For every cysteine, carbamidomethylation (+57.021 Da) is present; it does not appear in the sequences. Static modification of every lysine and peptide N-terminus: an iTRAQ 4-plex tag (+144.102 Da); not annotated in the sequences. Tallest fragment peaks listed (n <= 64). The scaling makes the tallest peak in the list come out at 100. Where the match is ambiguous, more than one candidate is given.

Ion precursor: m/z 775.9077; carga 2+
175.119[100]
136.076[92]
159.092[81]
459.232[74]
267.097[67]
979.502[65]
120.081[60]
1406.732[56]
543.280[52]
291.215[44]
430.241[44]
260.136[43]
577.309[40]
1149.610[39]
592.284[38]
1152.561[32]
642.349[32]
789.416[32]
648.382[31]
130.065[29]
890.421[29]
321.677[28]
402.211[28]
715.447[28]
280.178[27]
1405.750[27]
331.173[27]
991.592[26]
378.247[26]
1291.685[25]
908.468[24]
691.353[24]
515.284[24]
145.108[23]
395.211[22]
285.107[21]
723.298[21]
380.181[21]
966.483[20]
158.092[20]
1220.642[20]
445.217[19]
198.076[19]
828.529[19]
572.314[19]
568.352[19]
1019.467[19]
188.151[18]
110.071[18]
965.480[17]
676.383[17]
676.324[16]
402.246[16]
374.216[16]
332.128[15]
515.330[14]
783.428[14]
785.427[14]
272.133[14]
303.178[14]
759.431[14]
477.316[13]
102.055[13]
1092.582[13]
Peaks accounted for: 175.119 -> y1 | 459.232 -> b4 | 979.502 -> y9 | 120.081 -> imm(F) | 260.136 -> b1 | 1149.610 -> y11 | 648.382 -> y6 | 402.211 -> b3 | 331.173 -> b2 | 1291.685 -> y13 | 908.468 -> y8 | 145.108 -> tag ion | 158.092 -> y1-NH3 | 1220.642 -> y12 | 572.314 -> b5 | 374.216 -> a3 | 332.128 -> int. AME | 303.178 -> a2 | 102.055 -> imm(E) | 1092.582 -> y10
Candidates:
* DAAGIAMEAIAFAR 99%
PTMs: only the fixed ones | Chemical formula: C65[13C]3H111N18[15N]O20S | Source protein: Signal recognition particle receptor subunit alpha (Srpra, Q9DBG7) | Position in protein: 495-508 | Residues the ladder does not order: M7-E8, A9-A13

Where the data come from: In terms of species, the sample is from Mus musculus. Sample details: material: sperm; itraq mix: Cmtm4 knockout and wild type. Digestion protease: trypsin. Acquired on Q Exactive.